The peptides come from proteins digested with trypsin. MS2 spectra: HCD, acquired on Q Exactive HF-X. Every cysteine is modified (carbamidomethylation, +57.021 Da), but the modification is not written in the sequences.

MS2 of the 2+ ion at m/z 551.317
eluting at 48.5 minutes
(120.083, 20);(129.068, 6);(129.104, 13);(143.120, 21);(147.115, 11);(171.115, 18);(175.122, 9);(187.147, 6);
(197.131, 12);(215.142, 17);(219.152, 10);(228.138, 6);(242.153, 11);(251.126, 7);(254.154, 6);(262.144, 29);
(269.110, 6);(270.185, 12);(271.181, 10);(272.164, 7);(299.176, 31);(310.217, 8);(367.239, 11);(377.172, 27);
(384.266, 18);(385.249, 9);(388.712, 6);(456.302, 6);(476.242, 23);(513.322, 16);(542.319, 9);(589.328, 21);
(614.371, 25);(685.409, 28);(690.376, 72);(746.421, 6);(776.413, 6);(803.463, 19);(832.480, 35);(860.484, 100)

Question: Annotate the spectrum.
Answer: [(147.115, "y1+ +K"), (262.144, "y2+ +D"), (377.172, "y3+ +D"), (476.242, "y4+ +V"), (589.328, "y5+ +L"), (690.376, "y6+ +T"), (803.463, "y7+ +I"), (860.484, "y8+ +G"), (129.068, "b2+ +AG"), (242.153, "b3+ +I"), (299.176, "b4+ +G"), (129.104, "y1-H2O+"), (271.181, "a4+"), (542.319, "p-H2O++"), (187.147, "int. IT-CO"), (197.131, "int. IT-H2O"), (215.142, "int. IT"), (228.138, "int. GIG"), (254.154, "int. GIT-H2O"), (272.164, "int. GIT"), (385.249, "int. IGIT")]

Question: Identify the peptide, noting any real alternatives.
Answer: AGIGITLVDDK
Chance of being right: 99%
Probably mixed in: LGVFATGPAIR, 2+, precursor 551.33. Ions: b2+ 171.115, y1+ 175.122, b3+ 270.185, y4+ 456.302, y5+ 513.322, y6+ 614.371, y7+ 685.409, y8+ 832.480